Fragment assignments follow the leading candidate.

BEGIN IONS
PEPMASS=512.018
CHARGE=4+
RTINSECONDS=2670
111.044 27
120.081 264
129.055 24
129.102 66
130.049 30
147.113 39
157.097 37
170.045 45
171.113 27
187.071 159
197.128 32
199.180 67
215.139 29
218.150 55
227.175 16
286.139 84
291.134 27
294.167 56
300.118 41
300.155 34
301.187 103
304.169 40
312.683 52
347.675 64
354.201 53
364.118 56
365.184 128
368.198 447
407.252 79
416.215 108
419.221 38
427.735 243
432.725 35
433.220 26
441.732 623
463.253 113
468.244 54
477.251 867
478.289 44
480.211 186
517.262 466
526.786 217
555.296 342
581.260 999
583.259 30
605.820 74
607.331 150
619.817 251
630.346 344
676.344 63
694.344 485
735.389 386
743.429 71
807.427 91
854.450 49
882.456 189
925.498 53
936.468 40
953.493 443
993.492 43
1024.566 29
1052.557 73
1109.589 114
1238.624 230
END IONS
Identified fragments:
- y1 +K, 147.113
- y2 +A, 218.150
- y3 +M[Oxidation], 365.184
- y4 +D, 480.211
- y5 +T, 581.260
- y5^2, 291.134
- y6 +I, 694.344
- y6^2, 347.675
- y7 +I, 807.427
- y8 +E, 936.468
- y9 +G, 993.492
- b2 +RH, 294.167
- b3 +L, 407.252
- b4 +A, 478.289
- b5 +E, 607.331
- b5^2, 304.169
- b6 +Q, 735.389
- b6^2, 368.198
- b7 +F, 882.456
- b7^2, 441.732
- b8 +A, 953.493
- b8^2, 477.251
- b9 +V, 1052.557
- b9^2, 526.786
- b10 +G, 1109.589
- b10^2, 555.296
- b11 +E, 1238.624
- b11^2, 619.817
- y1-H2O, 129.102
- y3-CH4SO, 301.187
- y4-CH4SO, 416.215
- y5-CH4SO, 517.262
- y6-CH4SO, 630.346
- y7-CH4SO, 743.429
- b7-H2O^2, 432.725
- b7-NH3^2, 433.220
- b8-H2O^2, 468.244
- a8, 925.498
- a9, 1024.566
- int. VG, 157.097
- int. AV, 171.113
- int. GE, 187.071
- int. IT-H2O, 197.128
- int. II-CO, 199.180
- int. IT, 215.139
- int. II, 227.175
- int. VGE, 286.139
- int. GEI, 300.155
- int. TDM[Oxidation], 364.118
- immonium F, 120.081
Peptide call: RHLAEQFAVGEIITDM[Oxidation]AK (prob. 99%)
Elemental formula: C89H145N25O28S; Calculated monoisotopic mass: 2044.0412 Da; Share of listed intensity explained: 91%; Cleavages seen: 16 of 17; Source protein: Serine/threonine-protein kinase VRK1 (VRK1, Q99986); Protein positions: 17-34; Protein's organism: Homo sapiens; Precursor neutral mass: 2044.043 Da; Residues the ladder does not order: R1-H2

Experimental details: Sample organism: Homo sapiens. Digestion protease: trypsin. Note that fragmentation was by HCD.